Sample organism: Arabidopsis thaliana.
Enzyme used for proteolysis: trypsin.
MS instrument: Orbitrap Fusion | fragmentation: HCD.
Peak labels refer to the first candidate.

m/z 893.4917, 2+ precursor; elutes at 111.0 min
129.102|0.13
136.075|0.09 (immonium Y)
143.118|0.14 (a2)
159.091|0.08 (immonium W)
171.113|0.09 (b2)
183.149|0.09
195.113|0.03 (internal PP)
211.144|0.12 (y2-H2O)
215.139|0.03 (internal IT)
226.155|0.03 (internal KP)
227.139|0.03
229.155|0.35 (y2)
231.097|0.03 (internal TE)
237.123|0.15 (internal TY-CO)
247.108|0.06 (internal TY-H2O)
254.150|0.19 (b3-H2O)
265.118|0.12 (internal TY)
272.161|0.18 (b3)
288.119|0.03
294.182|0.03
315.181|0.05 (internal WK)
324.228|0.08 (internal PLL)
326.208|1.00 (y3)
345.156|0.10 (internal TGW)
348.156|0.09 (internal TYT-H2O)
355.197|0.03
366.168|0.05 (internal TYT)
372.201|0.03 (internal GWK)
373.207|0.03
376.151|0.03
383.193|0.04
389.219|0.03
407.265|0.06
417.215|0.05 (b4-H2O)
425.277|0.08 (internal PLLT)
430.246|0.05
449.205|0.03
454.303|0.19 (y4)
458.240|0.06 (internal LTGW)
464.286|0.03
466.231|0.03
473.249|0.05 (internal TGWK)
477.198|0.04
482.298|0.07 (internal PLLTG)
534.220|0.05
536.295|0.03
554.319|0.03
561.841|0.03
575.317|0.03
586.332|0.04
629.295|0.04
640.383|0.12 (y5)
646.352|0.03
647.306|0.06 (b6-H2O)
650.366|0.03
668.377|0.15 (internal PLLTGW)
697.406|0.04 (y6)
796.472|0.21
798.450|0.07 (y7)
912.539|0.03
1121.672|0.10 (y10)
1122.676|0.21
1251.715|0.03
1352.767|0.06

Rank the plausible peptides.
1. GITYTEPLLTGWKPPL (prob. 99%)

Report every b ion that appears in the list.
b2 and b3.

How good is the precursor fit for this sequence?
The error is -1.4 ppm relative to the theoretical m/z of 893.4929.